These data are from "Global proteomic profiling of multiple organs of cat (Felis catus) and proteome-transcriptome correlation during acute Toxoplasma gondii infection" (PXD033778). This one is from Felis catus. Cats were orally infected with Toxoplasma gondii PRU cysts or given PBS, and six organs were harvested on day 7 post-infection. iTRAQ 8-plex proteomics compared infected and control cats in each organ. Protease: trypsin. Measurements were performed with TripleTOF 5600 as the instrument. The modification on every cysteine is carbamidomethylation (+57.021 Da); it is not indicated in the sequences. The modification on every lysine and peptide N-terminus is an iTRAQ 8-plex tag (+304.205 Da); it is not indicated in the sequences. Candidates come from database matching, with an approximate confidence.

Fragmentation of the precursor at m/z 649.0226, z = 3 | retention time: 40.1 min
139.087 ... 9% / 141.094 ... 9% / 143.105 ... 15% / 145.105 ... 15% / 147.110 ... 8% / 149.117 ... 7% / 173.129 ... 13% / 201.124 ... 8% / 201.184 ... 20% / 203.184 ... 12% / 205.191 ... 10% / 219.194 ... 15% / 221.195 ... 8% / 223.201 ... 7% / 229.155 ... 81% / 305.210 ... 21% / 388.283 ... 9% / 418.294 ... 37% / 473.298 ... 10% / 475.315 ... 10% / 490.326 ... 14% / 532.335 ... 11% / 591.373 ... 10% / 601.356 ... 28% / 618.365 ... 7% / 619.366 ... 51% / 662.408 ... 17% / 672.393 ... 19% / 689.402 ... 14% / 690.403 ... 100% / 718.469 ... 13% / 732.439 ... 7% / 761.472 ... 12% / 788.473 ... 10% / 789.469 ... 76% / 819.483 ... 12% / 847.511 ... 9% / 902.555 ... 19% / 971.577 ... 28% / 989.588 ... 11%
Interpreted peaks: {"418.294": "b1", "475.315": "b2", "490.326": "y2-H2O", "305.210": "intact tag"}
Assignment: IGEQAEAMFGVGK (low)
Neutral mass: 1944.046 Da